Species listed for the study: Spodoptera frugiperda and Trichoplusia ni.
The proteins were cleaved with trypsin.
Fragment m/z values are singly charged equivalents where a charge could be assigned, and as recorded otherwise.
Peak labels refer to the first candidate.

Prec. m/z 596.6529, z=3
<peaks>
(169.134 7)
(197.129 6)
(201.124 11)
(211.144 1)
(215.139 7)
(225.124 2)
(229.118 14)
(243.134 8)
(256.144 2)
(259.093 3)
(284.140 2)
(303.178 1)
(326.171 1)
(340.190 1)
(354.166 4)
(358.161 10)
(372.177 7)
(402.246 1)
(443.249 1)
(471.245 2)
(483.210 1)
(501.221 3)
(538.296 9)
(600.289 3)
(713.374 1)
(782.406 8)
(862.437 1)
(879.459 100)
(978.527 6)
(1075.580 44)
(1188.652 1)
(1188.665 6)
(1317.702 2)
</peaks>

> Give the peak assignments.
303.178	y3
402.246	y4
782.406	y7
879.459	y8
978.527	y9
1075.580	y10
538.296	y10(2+)
1188.665	y11
1317.702	y12
229.118	b2
358.161	b3
471.245	b4
600.289	b5
713.374	b6
862.437	y8-NH3
201.124	a2
443.249	a4
169.134	int. PV-CO
197.129	int. PV
211.144	int. IP
215.139	int. EI-CO
225.124	int. EI-H2O
243.134	int. EI
256.144	int. PW-CO
259.093	int. EE
284.140	int. PW
340.190	int. EIP
354.166	int. EEI-H2O
372.177	int. EEI
501.221	int. EEIE

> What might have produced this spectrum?
VEEIEIPVPWGHVAGR (confident)